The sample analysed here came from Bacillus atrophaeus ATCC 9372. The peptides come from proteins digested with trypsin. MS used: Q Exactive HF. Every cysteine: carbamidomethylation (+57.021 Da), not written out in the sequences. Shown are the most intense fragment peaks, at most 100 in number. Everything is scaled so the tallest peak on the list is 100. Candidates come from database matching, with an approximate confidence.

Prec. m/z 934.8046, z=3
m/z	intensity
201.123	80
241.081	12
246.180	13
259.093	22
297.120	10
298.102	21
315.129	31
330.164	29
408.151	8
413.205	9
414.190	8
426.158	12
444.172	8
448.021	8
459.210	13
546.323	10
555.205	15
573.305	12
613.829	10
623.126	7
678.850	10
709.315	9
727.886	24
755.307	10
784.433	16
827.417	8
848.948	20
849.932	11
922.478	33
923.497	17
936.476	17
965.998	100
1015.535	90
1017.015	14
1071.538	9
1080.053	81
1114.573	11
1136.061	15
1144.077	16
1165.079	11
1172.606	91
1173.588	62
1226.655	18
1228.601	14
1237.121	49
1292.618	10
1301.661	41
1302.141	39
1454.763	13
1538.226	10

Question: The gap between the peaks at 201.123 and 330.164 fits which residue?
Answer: Between the peaks lies a gap of 129.041, matching glutamate (E), for which the residue mass is 129.043.

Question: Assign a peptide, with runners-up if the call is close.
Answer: SLEEGQEVSFEIVEGNRGPQASNVVK - high, 99%

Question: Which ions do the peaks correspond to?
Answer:
m/z 201.123: b(2)
m/z 241.081: internal EE-H2O
m/z 246.180: y(2)
m/z 259.093: internal EE
m/z 297.120: internal EGQ-H2O
m/z 315.129: internal EGQ
m/z 330.164: b(3)
m/z 444.172: internal EEGQ
m/z 459.210: b(4)
m/z 546.323: y(5)
m/z 613.829: y(12)²⁺
m/z 727.886: y(14)²⁺
m/z 784.433: y(15)²⁺
m/z 848.948: y(16)²⁺
m/z 922.478: y(17)²⁺
m/z 965.998: y(18)²⁺
m/z 1015.535: y(19)²⁺
m/z 1071.538: y(20)-NH3²⁺
m/z 1080.053: y(20)²⁺
m/z 1144.077: y(21)²⁺
m/z 1172.606: y(22)²⁺
m/z 1226.655: y(12)
m/z 1228.601: y(23)-NH3²⁺
m/z 1237.121: y(23)²⁺
m/z 1292.618: y(24)-H2O²⁺
m/z 1454.763: y(14)